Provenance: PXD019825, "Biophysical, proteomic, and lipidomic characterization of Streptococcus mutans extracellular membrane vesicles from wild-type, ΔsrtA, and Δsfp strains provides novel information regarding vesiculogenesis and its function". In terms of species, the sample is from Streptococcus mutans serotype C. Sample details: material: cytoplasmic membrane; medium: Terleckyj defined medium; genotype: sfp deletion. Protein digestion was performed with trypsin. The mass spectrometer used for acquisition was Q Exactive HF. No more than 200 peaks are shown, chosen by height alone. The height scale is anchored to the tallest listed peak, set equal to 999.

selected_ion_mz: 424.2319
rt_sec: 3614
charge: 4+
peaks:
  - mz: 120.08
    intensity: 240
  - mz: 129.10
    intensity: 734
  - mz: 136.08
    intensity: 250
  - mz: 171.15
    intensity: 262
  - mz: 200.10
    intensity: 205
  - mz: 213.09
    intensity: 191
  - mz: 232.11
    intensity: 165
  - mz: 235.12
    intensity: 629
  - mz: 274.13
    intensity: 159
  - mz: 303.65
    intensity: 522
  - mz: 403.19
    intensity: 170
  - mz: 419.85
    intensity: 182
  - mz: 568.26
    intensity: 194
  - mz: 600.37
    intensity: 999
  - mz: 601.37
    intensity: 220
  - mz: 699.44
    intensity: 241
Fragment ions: imm F = 120.08; y1-H2O+ = 129.10; int. AQ = 200.10; int. PD = 213.09; b2+ = 235.12; b3-H2O+ = 403.19; b4+ = 568.26; y5+ = 600.37; y5+ isotope = 601.37; y6+ = 699.44
Ranked matches:
* HPWFEAQVVPDLKK	90%
PTMs: none; Calculated monoisotopic mass: 1692.8988 Da; Precursor error: -0.2 ppm; Matched intensity: 71%; Bonds covered: 4 of 13; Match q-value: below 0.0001; Organism: Streptococcus mutans; Neutral mass: 1692.898 Da; Stretches of unproven order: H1-P2, W3-F4, E5-V8, P10-K14